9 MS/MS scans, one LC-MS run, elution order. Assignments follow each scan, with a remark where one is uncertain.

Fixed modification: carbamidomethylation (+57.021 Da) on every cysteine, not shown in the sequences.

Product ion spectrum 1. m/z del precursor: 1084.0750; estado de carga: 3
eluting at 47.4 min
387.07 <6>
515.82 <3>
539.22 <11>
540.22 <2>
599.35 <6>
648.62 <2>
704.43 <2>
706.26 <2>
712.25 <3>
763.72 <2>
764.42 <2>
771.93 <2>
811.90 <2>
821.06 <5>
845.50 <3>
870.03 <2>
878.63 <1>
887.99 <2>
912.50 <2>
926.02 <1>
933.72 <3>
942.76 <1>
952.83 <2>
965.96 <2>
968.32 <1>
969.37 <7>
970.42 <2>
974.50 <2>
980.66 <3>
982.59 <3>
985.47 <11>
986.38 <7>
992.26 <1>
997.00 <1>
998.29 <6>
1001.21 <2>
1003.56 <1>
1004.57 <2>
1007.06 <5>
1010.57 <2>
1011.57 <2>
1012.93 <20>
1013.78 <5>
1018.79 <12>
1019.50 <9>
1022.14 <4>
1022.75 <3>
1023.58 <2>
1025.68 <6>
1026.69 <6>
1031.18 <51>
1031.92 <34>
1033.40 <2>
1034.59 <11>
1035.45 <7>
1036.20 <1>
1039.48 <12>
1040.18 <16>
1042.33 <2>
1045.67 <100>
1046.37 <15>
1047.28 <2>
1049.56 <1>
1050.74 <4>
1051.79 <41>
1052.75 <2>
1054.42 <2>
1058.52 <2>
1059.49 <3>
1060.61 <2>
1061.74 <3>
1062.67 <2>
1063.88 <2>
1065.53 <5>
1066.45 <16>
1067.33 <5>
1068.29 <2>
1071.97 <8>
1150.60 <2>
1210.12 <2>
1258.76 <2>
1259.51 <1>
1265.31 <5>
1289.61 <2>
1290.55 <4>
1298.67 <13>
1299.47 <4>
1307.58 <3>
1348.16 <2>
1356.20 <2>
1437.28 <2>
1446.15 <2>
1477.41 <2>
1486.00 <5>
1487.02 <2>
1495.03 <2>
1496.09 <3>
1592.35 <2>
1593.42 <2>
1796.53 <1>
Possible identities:
#1 EES(ph)EDDQNHSDEDNTEVS(ph)PVKS(ph)PPTPK	55%
#2 EES(ph)EDDQNHSDEDNT(ph)EVSPVKS(ph)PPTPK	20%
#3 EESEDDQNHS(ph)DEDNTEVS(ph)PVKS(ph)PPTPK	5%
#4 another sequence or form	20%
The doubt is over which residue is modified.
Species: Mus musculus
What each peak is for the first candidate: 515.82 y9++, 539.22 y5+, 540.22 y5+ isotope, 599.35 y10++, 821.06 y14++, 998.29 y25+++, 1018.79 b17-NH3++ or b17-H2O++, 1051.79 precursor-H3PO4+++, 1061.74 b18-H3PO4++, 1066.45 b9-H3PO4+, 1067.33 b9-H3PO4+ isotope, 1307.58 b22-H3PO4++, 1495.03 b25-H2O++, 1593.42 b13-NH3+

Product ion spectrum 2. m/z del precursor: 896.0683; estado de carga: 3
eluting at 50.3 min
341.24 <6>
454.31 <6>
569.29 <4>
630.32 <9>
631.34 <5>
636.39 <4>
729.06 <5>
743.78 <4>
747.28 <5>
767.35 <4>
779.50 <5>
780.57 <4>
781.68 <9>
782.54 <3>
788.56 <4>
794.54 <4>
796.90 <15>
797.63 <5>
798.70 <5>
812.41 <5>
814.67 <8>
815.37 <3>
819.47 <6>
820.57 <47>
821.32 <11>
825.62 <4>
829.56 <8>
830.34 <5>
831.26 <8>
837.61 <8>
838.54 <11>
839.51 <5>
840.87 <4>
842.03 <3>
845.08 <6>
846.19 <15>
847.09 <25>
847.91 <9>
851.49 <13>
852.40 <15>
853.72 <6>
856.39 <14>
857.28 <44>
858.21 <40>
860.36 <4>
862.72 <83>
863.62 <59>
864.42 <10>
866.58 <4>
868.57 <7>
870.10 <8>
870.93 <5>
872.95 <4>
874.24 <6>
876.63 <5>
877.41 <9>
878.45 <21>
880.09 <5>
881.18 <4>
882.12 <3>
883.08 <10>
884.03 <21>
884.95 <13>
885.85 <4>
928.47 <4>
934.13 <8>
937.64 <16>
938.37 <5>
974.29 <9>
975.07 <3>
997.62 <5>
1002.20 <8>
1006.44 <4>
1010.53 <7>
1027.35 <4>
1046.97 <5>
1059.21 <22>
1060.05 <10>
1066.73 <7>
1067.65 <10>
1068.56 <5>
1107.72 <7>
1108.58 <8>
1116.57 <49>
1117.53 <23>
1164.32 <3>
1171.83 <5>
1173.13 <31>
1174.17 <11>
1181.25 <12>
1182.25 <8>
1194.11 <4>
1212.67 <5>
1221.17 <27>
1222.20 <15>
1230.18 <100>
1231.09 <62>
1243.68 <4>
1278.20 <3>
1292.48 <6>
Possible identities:
#1 IINLDNESQTTSSS(ph)NNEKPEQEK with an M+1 precursor	40%
#2 IINLDNESQTTSS(ph)SNNEKPEQEK with an M+1 precursor	40%
#3 IINLDNESQTTS(ph)SSNNEKPEQEK with an M+1 precursor	10%
The doubt is over which residue is modified.
Species: Mus musculus
What each peak is for the first candidate: 341.24 b3+, 454.31 b4+, 569.29 b5+, 630.32 y5+, 631.34 y5+ isotope, 779.50 y13++, 812.41 b7+, 820.57 y21+++, 845.08 y15-H3PO4++, 862.72 precursor-H3PO4+++, 937.64 y16++, 1002.20 y17++, 1059.21 y18++, 1067.65 y19-H3PO4++, 1116.57 y19++, 1173.13 y20++, 1181.25 y21-H3PO4++, 1221.17 b22-H3PO4++ or y21-H2O++, 1230.18 y21++

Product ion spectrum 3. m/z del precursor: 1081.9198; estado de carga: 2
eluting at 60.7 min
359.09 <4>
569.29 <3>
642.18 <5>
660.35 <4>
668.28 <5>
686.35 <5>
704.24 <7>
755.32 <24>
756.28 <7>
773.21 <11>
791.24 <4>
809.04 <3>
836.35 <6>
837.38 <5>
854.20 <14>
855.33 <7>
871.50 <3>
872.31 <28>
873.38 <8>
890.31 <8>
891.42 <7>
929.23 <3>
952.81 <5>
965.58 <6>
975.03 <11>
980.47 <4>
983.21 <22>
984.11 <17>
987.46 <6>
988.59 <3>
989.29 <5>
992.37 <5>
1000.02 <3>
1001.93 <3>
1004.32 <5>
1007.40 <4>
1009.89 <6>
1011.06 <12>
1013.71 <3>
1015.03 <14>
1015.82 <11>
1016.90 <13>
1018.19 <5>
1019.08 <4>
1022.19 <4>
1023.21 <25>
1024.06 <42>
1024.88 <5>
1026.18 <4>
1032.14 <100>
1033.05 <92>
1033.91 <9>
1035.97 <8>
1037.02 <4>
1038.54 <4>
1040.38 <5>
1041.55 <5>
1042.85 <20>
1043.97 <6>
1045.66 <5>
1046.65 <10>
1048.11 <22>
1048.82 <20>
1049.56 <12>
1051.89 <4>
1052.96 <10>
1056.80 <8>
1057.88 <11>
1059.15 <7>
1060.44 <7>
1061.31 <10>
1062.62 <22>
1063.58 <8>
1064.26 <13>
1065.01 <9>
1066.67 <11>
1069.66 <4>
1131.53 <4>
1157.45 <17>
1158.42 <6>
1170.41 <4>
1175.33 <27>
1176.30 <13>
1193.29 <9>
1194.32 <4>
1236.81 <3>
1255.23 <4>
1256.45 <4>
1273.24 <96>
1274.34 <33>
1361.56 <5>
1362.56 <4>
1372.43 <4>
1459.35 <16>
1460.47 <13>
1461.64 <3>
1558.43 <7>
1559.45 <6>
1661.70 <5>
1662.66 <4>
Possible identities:
#1 TSSESIVSVPASS(ph)TS(ph)GS(ph)PSR	35%
#2 TSSESIVSVPASS(ph)T(ph)SGS(ph)PSR	10%
#3 TSSESIVSVPASS(ph)TSGS(ph)PS(ph)R	10%
#4 TSSESIVSVPAS(ph)S(ph)TSGS(ph)PSR	10%
#5 another sequence or form	35%
The doubt is over which residue is modified.
What each peak is for the first candidate: 359.09 y3+, 686.35 b7-H2O+, 704.24 b7+, 773.21 b8-H2O+, 791.24 b8+, 836.35 y15++, 872.31 b9-H2O+, 873.38 b9-H2O+ isotope, 890.31 b9+, 987.46 b10+, 988.59 b10+ isotope, 1007.40 y9-H3PO4+, 1018.19 y8+, 1040.38 b11-H2O+, 1175.33 y11-H3PO4+, 1255.23 y11-H2O+, 1273.24 y11+, 1361.56 y13-H3PO4+, 1362.56 y13-H3PO4+ isotope, 1372.43 y12+, 1459.35 y13+, 1558.43 y14+, 1559.45 y14+ isotope

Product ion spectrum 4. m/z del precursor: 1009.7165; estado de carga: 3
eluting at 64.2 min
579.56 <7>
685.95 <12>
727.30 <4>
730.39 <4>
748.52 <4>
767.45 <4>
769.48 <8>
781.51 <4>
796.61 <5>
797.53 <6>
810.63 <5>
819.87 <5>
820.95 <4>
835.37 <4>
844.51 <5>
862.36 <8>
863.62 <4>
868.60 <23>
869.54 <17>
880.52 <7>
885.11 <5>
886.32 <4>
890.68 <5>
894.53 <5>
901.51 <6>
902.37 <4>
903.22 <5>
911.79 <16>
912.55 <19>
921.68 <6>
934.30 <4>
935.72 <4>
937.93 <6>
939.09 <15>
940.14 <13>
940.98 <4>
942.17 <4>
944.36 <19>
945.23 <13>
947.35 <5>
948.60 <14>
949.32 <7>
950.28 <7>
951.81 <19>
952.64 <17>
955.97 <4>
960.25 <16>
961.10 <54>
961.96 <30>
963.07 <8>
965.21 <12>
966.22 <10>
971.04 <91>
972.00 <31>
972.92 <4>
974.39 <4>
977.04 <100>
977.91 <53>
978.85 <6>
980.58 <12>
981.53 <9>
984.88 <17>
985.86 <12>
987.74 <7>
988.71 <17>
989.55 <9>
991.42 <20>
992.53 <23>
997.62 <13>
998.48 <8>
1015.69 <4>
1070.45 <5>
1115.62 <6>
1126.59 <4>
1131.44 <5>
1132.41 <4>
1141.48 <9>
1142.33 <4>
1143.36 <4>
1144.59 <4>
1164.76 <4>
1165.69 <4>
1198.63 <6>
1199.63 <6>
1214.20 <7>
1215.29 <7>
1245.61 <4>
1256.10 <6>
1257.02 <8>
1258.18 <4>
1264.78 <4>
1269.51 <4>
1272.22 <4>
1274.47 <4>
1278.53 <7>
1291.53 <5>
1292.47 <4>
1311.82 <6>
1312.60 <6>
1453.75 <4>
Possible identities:
#1 MGAQQDDGN(deam)DVCPTS(ph)PDWAGDMTQGHR	30%
#2 MGAQ(deam)QDDGNDVCPTS(ph)PDWAGDMTQGHR	25%
#3 MGAQQ(deam)DDGNDVCPTS(ph)PDWAGDMTQGHR	20%
#4 MGAQQDDGNDVCPTS(ph)PDWAGDMTQGHR with an M+1 precursor	5%
#5 another sequence or form	20%
The 1 Da shift has two readings: isotope or deamidation.
What each peak is for the first candidate: 685.95 y12++, 844.51 y7+, 868.60 y15++, 948.60 y16++, 977.04 precursor-H3PO4+++, 1141.48 y20++ or y10-NH3+

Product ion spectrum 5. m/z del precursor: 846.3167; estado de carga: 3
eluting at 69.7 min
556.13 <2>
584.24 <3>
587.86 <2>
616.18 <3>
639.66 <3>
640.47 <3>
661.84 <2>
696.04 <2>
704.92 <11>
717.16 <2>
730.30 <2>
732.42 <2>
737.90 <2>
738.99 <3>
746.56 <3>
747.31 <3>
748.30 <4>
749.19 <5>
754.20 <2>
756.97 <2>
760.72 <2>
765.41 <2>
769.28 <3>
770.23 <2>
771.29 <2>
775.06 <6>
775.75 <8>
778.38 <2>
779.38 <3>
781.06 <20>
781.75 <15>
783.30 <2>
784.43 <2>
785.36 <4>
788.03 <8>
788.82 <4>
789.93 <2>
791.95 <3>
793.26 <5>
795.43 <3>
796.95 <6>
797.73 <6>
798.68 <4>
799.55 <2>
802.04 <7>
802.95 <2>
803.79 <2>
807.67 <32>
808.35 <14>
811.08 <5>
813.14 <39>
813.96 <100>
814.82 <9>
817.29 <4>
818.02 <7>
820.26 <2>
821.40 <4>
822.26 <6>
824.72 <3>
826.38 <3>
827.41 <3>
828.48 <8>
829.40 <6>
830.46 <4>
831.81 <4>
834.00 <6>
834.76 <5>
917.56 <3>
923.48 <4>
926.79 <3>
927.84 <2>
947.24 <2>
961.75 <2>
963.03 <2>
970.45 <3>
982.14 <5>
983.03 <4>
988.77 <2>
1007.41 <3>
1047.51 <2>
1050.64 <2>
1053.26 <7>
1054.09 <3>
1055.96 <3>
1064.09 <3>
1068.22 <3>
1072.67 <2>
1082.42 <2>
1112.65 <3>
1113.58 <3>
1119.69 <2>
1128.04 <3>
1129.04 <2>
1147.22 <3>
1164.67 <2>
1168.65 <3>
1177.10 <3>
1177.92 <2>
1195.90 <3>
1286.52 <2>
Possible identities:
#1 IAELEEERS(ph)QGS(ph)TS(ph)NSDWMK	35%
#2 IAELEEERS(ph)QGS(ph)TSNS(ph)DWMK	30%
#3 IAELEEERS(ph)QGST(ph)S(ph)NSDWMK	10%
#4 IAELEEERS(ph)QGST(ph)SNS(ph)DWMK	10%
#5 another sequence or form	15%
The doubt is over which residue is modified.
Species: Mus musculus
What each peak is for the first candidate: 813.96 precursor-H3PO4+++, 947.24 y7+, 970.45 b8+

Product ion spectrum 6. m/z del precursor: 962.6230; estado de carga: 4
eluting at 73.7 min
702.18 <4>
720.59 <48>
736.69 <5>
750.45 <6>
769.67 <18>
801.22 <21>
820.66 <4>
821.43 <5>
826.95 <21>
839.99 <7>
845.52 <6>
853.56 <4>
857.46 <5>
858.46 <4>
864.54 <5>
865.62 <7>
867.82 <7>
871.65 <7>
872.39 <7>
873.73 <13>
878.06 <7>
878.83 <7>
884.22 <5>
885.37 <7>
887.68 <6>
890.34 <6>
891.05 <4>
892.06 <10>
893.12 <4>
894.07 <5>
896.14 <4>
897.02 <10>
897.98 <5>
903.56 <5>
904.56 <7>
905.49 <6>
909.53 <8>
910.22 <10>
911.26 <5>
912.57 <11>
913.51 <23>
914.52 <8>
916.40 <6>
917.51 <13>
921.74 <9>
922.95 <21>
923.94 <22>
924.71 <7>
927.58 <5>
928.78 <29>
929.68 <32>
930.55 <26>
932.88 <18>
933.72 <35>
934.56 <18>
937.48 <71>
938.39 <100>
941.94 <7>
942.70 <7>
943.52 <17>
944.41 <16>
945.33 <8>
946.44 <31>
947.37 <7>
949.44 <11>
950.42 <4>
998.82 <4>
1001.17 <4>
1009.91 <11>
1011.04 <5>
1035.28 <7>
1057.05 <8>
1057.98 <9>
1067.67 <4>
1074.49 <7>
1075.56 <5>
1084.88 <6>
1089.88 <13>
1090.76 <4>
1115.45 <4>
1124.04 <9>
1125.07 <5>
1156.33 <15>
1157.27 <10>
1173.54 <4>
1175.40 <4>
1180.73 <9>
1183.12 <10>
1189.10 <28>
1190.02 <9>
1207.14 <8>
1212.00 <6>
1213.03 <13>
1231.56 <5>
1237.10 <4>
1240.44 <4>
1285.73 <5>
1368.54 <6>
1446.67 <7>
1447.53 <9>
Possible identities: unassigned

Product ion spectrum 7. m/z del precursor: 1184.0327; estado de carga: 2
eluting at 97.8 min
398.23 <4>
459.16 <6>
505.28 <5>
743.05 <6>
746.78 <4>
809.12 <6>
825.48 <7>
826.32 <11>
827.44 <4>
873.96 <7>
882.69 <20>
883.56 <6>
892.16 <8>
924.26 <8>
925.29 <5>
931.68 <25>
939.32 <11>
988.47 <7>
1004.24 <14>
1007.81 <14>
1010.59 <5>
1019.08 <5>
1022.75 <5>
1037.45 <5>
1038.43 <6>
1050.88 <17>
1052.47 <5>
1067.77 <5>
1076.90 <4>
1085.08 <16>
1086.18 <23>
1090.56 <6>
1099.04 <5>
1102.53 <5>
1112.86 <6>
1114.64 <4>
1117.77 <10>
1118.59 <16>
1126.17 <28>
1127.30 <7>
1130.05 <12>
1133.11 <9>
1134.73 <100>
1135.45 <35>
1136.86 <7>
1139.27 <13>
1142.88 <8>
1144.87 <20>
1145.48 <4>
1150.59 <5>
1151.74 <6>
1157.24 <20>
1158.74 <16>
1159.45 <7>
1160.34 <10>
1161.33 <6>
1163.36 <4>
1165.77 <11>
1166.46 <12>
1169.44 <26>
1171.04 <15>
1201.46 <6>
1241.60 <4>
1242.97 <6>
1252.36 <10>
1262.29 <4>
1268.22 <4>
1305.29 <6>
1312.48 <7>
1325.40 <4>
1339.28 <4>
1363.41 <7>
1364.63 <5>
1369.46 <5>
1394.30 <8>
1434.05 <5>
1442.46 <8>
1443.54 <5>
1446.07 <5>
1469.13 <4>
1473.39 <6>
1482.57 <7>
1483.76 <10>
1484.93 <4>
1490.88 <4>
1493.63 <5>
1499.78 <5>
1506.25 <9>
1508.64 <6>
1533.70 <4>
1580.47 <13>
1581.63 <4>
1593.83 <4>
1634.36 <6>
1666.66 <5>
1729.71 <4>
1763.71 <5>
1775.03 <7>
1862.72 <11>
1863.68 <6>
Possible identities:
#1 DEFLPALSLQSGALGGS(ph)SES(ph)LK with an M+1 precursor	40%
#2 DEFLPALSLQSGALGGSS(ph)ES(ph)LK with an M+1 precursor	30%
#3 DEFLPALSLQSGALGGS(ph)S(ph)ESLK with an M+1 precursor	20%
The doubt is over which residue is modified.
Species: Mus musculus
What each peak is for the first candidate: 505.28 b4+, 826.32 y8-H3PO4+, 827.44 y8-H3PO4+ isotope, 882.69 y18-H3PO4++ or y17++, 924.26 y8+, 925.29 y8+ isotope, 931.68 y18++, 939.32 y9-H3PO4+, 1010.59 y10-H3PO4+, 1037.45 y9+, 1114.64 b10+, 1126.17 y21++, 1134.73 precursor-H3PO4++, 1201.46 b11+, 1241.60 b12-NH3+, 1252.36 y12+, 1493.63 y14+, 1499.78 b15+, 1580.47 y15+, 1581.63 y15+ isotope, 1666.66 y17-H3PO4+

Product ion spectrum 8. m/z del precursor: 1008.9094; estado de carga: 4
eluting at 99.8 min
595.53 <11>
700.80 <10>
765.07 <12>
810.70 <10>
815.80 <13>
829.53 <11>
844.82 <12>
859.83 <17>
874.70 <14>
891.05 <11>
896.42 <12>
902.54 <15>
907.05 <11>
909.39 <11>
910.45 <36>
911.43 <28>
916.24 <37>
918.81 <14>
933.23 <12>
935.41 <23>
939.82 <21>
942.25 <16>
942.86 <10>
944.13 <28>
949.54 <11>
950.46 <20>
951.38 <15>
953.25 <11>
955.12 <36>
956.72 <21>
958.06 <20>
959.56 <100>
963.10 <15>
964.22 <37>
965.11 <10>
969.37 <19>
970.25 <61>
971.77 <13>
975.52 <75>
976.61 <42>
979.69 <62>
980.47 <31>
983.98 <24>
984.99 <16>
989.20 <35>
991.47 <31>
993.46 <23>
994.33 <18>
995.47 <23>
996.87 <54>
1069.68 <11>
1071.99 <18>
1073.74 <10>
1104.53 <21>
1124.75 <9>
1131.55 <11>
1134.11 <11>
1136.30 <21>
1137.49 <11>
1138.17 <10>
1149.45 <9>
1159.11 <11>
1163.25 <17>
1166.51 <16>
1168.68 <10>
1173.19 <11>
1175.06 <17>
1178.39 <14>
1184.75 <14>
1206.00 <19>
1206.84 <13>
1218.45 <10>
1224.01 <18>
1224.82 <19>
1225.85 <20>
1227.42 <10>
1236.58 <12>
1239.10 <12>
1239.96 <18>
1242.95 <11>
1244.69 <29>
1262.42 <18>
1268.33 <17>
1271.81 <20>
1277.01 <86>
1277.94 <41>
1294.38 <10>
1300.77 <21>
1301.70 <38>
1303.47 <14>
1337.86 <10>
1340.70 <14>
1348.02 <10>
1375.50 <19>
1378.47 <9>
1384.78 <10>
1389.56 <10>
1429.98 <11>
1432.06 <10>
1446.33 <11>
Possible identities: unidentified

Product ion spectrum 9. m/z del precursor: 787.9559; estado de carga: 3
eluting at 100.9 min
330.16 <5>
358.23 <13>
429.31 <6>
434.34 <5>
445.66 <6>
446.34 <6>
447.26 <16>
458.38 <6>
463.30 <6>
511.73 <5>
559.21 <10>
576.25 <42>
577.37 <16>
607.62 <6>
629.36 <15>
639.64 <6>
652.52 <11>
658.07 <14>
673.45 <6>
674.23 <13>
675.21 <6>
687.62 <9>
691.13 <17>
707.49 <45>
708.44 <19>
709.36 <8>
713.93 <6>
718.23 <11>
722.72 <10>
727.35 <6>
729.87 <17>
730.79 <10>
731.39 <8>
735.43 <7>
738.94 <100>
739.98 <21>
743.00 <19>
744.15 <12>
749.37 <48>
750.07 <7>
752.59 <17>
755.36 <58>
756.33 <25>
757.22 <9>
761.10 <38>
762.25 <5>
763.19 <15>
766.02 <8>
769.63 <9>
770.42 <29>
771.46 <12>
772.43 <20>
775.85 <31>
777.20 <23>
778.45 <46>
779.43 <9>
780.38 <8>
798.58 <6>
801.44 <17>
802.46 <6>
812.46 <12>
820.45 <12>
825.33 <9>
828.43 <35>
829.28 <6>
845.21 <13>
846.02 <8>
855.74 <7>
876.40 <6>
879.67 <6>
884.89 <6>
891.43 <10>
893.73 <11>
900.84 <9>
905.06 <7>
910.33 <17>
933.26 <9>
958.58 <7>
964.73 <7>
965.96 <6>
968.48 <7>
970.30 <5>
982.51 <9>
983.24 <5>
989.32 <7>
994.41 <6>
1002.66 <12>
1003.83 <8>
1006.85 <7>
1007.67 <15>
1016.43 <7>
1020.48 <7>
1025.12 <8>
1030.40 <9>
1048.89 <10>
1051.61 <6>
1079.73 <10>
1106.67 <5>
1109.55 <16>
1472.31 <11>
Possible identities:
#1 S(ph)PES(ph)LSS(ph)PAMEDLAMEWGGK	65%
#2 S(ph)PESLS(ph)S(ph)PAMEDLAMEWGGK	15%
#3 another sequence or form	20%
The doubt is over which residue is modified.
Species: Mus musculus
What each peak is for the first candidate: 429.31 y4-H2O+, 446.34 y8++, 447.26 y4+, 559.21 y5-NH3+ or y10-H2O++, 576.25 y5+, 577.37 y5+ isotope, 674.23 b5+, 675.21 b5+ isotope, 707.49 y6+, 708.44 y6+ isotope, 718.23 y13++, 727.35 b12-H2O++, 752.59 y14-H3PO4++, 755.36 precursor-H3PO4+++, 761.10 b6+, 762.25 b6+ isotope, 778.45 y7+, 801.44 y14++, 828.43 b14++, 845.21 y15++ or b15-H3PO4++, 884.89 b15-H2O++, 891.43 y8+, 893.73 b15++, 958.58 b16++, 1002.66 b17-H3PO4++, 1025.12 b8+, 1051.61 b17++

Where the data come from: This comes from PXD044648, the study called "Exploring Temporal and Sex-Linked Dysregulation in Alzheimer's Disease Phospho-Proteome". Source organism: Mus musculus. Global hippocampal phosphoproteome profiling of the 5XFAD familial Alzheimer's disease mouse model versus wild-type mice across three ages (three, six and nine months) with equal numbers of males and females. These runs belong to the nine-month time point. Recorded for this sample: material: hippocampus; time: 9 months of age; extract: TiO2-enriched phosphopeptides. Protease: trypsin. Peptides were fragmented with CID and the spectra were recorded on LTQ Orbitrap Elite. Low-resolution MS/MS; allow 0.5 m/z on fragment masses.